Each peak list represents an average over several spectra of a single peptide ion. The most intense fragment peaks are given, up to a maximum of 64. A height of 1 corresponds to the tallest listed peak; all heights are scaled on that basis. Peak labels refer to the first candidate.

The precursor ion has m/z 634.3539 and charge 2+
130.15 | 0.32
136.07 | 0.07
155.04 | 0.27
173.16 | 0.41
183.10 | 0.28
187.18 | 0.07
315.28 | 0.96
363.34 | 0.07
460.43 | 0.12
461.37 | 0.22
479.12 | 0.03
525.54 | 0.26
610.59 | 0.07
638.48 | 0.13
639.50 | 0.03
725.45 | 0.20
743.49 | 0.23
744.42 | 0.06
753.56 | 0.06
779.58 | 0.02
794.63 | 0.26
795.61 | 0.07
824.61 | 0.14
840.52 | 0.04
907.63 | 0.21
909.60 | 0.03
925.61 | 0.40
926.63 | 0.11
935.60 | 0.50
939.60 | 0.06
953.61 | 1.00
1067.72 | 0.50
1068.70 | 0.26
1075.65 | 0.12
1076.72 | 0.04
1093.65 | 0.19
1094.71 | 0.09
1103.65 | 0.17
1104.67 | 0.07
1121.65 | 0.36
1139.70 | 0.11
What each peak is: y3 +PAK 315.28, y7 794.63, y10 +DGT 1067.72, b7 743.49, b8 +P 840.52, b9 +L 953.61, b11 +PA 1121.65, y1-NH3 130.15, b2-H2O 183.10, b7-H2O 725.45, b9-H2O 935.60, b11-H2O 1103.65, a2 173.16, a9 925.61, a11 1093.65, y5 or y10-H2O++ 525.54, b7 isotope 744.42, y7 isotope 795.61, y10 isotope 1068.70
Peptide call: EADGTLRPLPAK
Conf.: 0.95
Other possibilities: none
Theoretical neutral mass: 1266.6932 Da | Intensity explained: 75% | Backbone bonds with an ion: 6 of 11 | Residues the ladder does not order: E1-A2, D3-T5, L6-R7, P10-A11

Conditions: Sample species: Zea mays. How were the ions fragmented? By HCD. MS2 resolution: low (0.5 m/z tolerance).